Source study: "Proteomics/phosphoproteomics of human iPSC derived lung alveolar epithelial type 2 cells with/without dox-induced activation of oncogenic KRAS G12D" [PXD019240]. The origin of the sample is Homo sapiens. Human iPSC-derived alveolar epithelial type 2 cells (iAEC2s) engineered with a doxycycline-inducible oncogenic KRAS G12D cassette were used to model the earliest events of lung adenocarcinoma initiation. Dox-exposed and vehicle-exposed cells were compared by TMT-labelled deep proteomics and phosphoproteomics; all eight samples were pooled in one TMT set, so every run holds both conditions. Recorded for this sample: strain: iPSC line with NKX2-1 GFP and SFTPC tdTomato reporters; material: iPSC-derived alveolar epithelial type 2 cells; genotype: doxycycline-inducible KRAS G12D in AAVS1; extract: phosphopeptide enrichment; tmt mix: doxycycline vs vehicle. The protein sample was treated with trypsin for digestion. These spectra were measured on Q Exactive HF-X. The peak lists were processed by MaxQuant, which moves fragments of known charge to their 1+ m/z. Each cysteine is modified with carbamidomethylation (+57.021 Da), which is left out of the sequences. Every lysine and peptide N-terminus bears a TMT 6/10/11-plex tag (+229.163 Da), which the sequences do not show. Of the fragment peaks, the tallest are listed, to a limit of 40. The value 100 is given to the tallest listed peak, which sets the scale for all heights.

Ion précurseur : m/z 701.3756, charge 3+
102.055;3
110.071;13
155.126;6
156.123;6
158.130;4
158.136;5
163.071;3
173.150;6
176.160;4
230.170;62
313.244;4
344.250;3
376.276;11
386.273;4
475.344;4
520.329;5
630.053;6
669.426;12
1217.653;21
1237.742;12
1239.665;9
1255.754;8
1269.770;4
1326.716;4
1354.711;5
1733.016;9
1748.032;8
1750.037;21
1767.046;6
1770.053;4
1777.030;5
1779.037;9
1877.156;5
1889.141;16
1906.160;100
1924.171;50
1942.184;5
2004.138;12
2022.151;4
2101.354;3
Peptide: RLS[Phospho]S[Phospho]GKADGHVK (confidence 90%)
PTMs: phosphorylation on S3 and phosphorylation on S4; Elemental formula: C76[13C]12H153N22[15N]3O29P2; Calculated monoisotopic mass: 2101.1055 Da; Mass error: -0.2 ppm; Share of listed intensity explained: 23%; Bond coverage: 5 of 11; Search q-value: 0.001; From protein: Triple functional domain protein (TRIO, O75962); Protein positions: 1783-1794
Assignments: 110.071 = imm(H), 230.170 = whole tag, 376.276 = y(1), 386.273 = b(1), 475.344 = y(2), 669.426 = y(4), 1269.770 = y(8)